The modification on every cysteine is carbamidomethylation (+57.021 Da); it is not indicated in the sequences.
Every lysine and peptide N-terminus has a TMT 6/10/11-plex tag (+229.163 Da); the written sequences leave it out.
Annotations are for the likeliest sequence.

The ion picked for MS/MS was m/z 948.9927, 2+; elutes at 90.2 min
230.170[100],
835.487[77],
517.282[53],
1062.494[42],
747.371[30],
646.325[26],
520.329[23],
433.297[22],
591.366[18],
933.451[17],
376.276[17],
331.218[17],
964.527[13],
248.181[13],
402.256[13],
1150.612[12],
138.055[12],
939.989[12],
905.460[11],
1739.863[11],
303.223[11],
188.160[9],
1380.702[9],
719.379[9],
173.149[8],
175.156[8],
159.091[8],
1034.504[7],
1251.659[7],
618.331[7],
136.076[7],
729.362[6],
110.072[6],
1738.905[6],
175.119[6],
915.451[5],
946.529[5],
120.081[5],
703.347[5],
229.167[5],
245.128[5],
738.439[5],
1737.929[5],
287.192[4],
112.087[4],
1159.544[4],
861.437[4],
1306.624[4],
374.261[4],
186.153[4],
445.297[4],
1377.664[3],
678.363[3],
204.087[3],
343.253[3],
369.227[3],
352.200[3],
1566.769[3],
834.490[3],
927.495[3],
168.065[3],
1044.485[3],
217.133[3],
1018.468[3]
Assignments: [(376.28, "y1 +K"), (433.30, "y2 +G"), (520.33, "y3 +S"), (591.37, "y4 +A"), (738.44, "y5 +F"), (835.49, "y6 +P"), (964.53, "y7 +E"), (1150.61, "y8 +W"), (1251.66, "y9 +T"), (1380.70, "y10 +E"), (1566.77, "y12 +AD"), (331.22, "b1 +T"), (402.26, "b2 +A"), (517.28, "b3 +D"), (646.33, "b4 +E"), (747.37, "b5 +T"), (933.45, "b6 +W"), (1062.49, "b7 +E"), (1159.54, "b8 +P"), (1306.62, "b9 +F"), (1377.66, "b10 +A"), (729.36, "b5-H2O"), (1044.49, "b7-H2O"), (303.22, "a1"), (374.26, "a2"), (618.33, "a4"), (719.38, "a5"), (905.46, "a6"), (1034.50, "a7"), (939.99, "precursor-H2O^2"), (217.13, "int PF-CO"), (245.13, "int PF"), (120.08, "immonium F"), (159.09, "immonium W"), (230.17, "tag ion")]
Candidates:
1. TADETWEPFASGK, high, 99%
Modifications: only the fixed ones
Precursor mass error: +2.0 ppm
Cleavages seen: 12 of 12
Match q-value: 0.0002
Protein: Transthyretin (TTR, A0A8C0YWX6)
Residues: 56-68
Protein's organism: Canis lupus
Precursor neutral mass: 1895.971 Da
Order not fixed by the main ion series: none

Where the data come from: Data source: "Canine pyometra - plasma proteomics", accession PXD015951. The biological source of the sample is Canis lupus familiaris. Sample conditions: material: blood plasma. Cleaved with trypsin. For these measurements the instrument was Q Exactive Plus.